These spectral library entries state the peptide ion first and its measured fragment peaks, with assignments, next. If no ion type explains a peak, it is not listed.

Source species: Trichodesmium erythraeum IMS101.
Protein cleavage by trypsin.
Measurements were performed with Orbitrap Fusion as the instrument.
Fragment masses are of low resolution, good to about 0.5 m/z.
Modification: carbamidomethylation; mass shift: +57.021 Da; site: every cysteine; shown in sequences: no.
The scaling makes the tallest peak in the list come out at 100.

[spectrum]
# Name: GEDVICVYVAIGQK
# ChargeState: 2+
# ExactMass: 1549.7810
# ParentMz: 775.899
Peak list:
<129.12, 6.76> (y1-H2O)
<147.19, 9.28> (y1)
<159.12, 13.44> (a2)
<187.18, 49.95> (b2)
<257.17, 4.15> (y2-H2O)
<258.17, 5.44> (y2-NH3)
<274.13, 8.95> (a3)
<275.19, 4.91> (y2)
<284.20, 9.73> (b3-H2O)
<302.15, 100.00> (b3)
<315.17, 6.02> (y3-NH3)
<332.22, 50.83> (y3)
<373.16, 51.42> (a4)
<383.15, 4.35> (b4-H2O)
<401.13, 31.69> (b4)
<402.17, 7.78> (b4 13C)
<427.26, 3.76> (y4-H2O)
<428.21, 4.10> (y4-NH3)
<445.27, 43.58> (y4)
<446.26, 9.45> (y4 13C)
<486.25, 8.40> (a5)
<514.25, 6.35> (b5)
<516.29, 55.08> (y5)
<517.30, 12.35> (y5 13C)
<615.36, 29.39> (y6)
<616.34, 6.93> (y6 13C)
<778.41, 56.40> (y7)
<779.41, 20.43> (y7 13C)
<877.45, 27.05> (y8)
<878.47, 11.32> (y8 13C)
<1020.50, 6.23> (y9-NH3)
<1037.50, 59.23> (y9)
<1038.48, 29.13> (y9 13C)
<1150.56, 24.94> (y10)
<1151.57, 17.11> (y10 13C)
How sure: near certain, 99%